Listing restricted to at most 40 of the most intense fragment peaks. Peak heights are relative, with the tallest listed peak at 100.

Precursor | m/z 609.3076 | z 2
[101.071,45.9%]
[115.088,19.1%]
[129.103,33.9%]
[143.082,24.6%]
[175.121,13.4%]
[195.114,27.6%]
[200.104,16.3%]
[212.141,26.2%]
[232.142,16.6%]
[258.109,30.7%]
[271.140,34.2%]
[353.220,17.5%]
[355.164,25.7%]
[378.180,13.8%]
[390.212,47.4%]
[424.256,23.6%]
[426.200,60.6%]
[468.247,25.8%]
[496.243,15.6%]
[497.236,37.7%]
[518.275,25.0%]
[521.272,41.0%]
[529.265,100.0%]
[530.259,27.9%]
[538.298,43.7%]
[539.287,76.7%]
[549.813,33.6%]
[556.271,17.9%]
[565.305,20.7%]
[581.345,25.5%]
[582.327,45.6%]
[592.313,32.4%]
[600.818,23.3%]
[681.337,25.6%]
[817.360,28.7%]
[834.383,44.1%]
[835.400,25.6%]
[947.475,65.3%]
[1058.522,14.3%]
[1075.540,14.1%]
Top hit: AAQLH[Oxidation]YQGTGR (90%)
Chemical formula: C51H80N18O17; Monoisotopic mass: 1216.5949 Da; Precursor error: +4.7 ppm; Backbone bonds with an ion: 8 of 10; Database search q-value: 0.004; Protein: Small ribosomal subunit protein uS9 (rpsI, A0A8S0W201); Protein positions: 2-12; Taxon: Acididesulfobacillus acetoxydans; Precursor neutral mass: 1216.601 Da; Order not shown by the fragments: G8-T9
Identified fragments:
mz,ion
101.07,imm Q
115.09,a(2)+
143.08,b(2)+
175.12,y(1)+
232.14,y(2)+
271.14,b(3)+
390.21,y(4)+
518.28,y(5)+
529.27,y(9)-H2O++
681.34,y(6)+
817.36,y(7)-NH3+
834.38,y(7)+
947.48,y(8)+
1058.52,y(9)-NH3+
1075.54,y(9)+

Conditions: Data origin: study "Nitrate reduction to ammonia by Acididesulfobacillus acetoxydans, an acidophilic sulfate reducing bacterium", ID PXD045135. The origin of the sample is Acididesulfobacillus acetoxydans. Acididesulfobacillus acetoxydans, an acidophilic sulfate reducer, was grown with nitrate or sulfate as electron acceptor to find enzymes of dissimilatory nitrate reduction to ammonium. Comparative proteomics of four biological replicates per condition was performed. Sample details: strain: DSM 29876; material: cells; medium: anoxic basal medium with glycerol and yeast extract; time: mid-exponential phase; treatment: sulfate as electron acceptor (20 mM sulfate). Protease for the digest: trypsin. MS instrument: Orbitrap Exploris 480 | fragmentation: HCD.